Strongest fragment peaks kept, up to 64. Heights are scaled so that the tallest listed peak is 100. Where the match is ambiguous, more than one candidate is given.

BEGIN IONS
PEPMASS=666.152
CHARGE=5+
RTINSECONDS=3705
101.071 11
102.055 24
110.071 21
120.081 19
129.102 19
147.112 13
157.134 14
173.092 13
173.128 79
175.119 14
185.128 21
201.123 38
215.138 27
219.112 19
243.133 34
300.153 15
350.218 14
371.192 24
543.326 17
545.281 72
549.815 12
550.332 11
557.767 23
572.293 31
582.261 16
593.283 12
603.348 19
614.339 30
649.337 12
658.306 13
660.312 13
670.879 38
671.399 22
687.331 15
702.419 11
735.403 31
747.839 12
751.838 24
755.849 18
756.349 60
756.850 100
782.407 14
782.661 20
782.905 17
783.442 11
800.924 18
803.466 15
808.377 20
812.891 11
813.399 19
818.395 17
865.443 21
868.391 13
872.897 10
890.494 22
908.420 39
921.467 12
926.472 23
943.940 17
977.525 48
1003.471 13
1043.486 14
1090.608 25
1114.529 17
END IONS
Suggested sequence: SLVIHPATTTHSQLNEQELEEQGIKPGTIR
ID confidence: good, 90%
Molecular formula: C143H236N42O49; Theoretical neutral mass: 3325.7266 Da; Intensity explained: 32%; Bond coverage: 11 of 29; Protein match: O-acetylhomoserine aminocarboxypropyltransferase/cysteine synthase (DWX27_19345, A0A412P0R2); Organism: Bacteroides intestinalis; Precursor neutral mass: 3325.724 Da
Marked peaks: 101.071 -> Imm-Q, 102.055 -> Imm-E, 110.071 -> Imm-H, 173.128 -> a2, 175.119 -> y1, 201.123 -> b2, 350.218 -> internal VIH, 371.192 -> internal QEL, 543.326 -> y5, 549.815 -> y10^2+, 550.332 -> b5, 614.339 -> y11^2+, 670.879 -> y12^2+, 735.403 -> y13^2+, 800.924 -> b15^2+, 865.443 -> b16^2+, 926.472 -> y25^3+, 977.525 -> y17^2+

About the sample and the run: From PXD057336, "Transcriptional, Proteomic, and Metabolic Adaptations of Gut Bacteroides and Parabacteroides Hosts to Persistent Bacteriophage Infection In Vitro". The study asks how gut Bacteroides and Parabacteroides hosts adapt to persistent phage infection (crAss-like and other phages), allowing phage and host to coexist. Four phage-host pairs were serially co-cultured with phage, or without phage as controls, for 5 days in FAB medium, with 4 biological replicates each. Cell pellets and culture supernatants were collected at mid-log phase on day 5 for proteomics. For digestion, trypsin was used. Which instrument and fragmentation? Orbitrap Exploris 480 and HCD.